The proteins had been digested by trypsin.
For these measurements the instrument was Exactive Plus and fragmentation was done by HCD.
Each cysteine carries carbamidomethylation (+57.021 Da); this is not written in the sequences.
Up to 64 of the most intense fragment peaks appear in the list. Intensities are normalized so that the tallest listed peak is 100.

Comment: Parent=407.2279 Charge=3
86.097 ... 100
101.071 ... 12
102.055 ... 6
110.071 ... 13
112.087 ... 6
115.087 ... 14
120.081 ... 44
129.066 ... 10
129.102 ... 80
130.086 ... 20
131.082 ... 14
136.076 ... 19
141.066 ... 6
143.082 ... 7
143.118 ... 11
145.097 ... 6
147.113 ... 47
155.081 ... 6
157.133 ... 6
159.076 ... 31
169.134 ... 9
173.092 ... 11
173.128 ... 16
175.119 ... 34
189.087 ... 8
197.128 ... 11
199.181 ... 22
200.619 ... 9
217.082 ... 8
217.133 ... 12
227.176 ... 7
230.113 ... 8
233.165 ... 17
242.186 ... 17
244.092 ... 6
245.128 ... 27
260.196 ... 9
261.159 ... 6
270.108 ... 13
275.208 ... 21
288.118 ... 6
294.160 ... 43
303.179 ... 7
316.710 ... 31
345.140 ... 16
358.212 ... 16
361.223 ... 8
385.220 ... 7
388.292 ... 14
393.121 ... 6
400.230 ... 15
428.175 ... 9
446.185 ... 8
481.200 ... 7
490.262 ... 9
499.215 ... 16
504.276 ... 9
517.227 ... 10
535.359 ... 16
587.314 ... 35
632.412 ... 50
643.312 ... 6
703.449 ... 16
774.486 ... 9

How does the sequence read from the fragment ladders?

With m/z 407.2279 and charge 3+, the precursor has a neutral mass of 1218.662 Da.

y-ion ladder, read starting at the C-terminus, from H2O plus a proton (19.018):
y1 147.113: +128.095 = K
y2 275.208: +128.095 = K
y3 388.292: +113.084 = L/I
y4 535.359: +147.067 = F
y5 632.412: +97.053 = P
y6 703.449: +71.037 = A
y7 774.486: +71.037 = A
Last y -> MH+ (whole peptide): 445.18 = a stretch of undetermined residues

b series | from N-terminus | start H+ (1.007):
b2 159.076: +158.069 = a gap, perhaps A + S, or G + T
b3 230.113: +71.037 = A
b4 345.140: +115.027 = D
b5 446.185: +101.045 = T
b6 517.227: +71.042 = A

Partial sequence: (158.069 Da)ADTAAPFLKK. Mass does not tell L from I, so L stands for either.

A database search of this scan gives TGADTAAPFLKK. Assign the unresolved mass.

158.069: TG, 158.069 by calculation
Whole peptide: calculated 1218.661 Da, measured 1218.662.

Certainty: 99%
Marked peaks:
147.113,y(1)
275.208,y(2)
388.292,y(3)
535.359,y(4)
632.412,y(5)
316.710,y(5)++
703.449,y(6)
774.486,y(7)
159.076,b(2)
230.113,b(3)
345.140,b(4)
446.185,b(5)
517.227,b(6)
129.102,y(1)-H2O
130.086,y(1)-NH3
141.066,b(2)-H2O
428.175,b(5)-H2O
499.215,b(6)-H2O
131.082,a(2)
101.071,internal GA-CO
115.087,internal AA-CO
129.066,internal GA
143.082,internal AA
145.097,internal TA-CO
155.081,internal TA-H2O
173.092,internal TA
189.087,internal DT-CO
217.082,internal DT
217.133,internal PF-CO
233.165,internal FL-CO
242.186,internal LK
244.092,internal GAD
245.128,internal PF
261.159,internal FL
270.108,internal ADT-H2O
288.118,internal ADT
358.212,internal PFL
86.097,immonium L/I
120.081,immonium F